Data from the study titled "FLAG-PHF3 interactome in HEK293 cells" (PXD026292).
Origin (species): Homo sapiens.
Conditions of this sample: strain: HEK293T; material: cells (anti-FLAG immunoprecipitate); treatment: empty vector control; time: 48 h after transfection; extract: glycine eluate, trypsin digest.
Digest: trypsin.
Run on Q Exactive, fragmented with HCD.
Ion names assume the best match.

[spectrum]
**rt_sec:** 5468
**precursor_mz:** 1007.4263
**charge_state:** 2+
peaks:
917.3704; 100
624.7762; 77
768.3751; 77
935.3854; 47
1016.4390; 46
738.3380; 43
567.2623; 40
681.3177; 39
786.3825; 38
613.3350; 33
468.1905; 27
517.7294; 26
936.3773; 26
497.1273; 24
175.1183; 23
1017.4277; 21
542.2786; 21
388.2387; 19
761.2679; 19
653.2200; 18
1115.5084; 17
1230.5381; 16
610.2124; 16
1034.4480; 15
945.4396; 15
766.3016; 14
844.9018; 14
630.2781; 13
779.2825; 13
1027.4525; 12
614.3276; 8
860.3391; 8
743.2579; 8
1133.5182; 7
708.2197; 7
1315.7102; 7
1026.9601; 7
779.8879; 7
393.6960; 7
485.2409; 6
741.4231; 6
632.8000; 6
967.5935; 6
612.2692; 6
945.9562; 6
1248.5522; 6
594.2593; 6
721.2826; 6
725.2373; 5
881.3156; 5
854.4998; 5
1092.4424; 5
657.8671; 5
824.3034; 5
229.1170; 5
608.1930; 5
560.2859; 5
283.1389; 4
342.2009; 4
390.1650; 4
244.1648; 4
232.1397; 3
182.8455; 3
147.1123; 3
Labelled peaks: 175.1183 is y1, 388.2387 is y3, 560.2859 is y5, 786.3825 is y7, 935.3854 is y8, 1034.4480 is y9, 517.7294 is y9++, 1133.5182 is y10, 567.2623 is y10++, 1248.5522 is y11, 624.7762 is y11++, 681.3177 is y12++, 738.3380 is y13++, 653.2200 is b7, 766.3016 is b8, 542.2786 is y5-H2O, 768.3751 is y7-H2O, 917.3704 is y8-H2O, 1016.4390 is y9-H2O, 1017.4277 is y9-NH3, 1115.5084 is y10-H2O, 1230.5381 is y11-H2O, 283.1389 is b4-H2O, 229.1170 is int(ID), 612.2692 is int(PEGDGR)
Ranked matches:
  GVSGSC(triox)NIDVVC(mmts)PEGDGRR: 0.85
PTMs: trioxidation on C6 and methylthio (MMTS) blocking on C12 | Chemical formula: C76H128N26O32S3 | Monoisotopic mass: 2012.8350 Da | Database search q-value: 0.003 | Protein match: Protease 1 (P15636) | Residues: 206-224 | Neutral mass: 2012.838 Da | Residues whose order the peaks leave open: G1-C6, P13-E14, G15-D16, G17-R18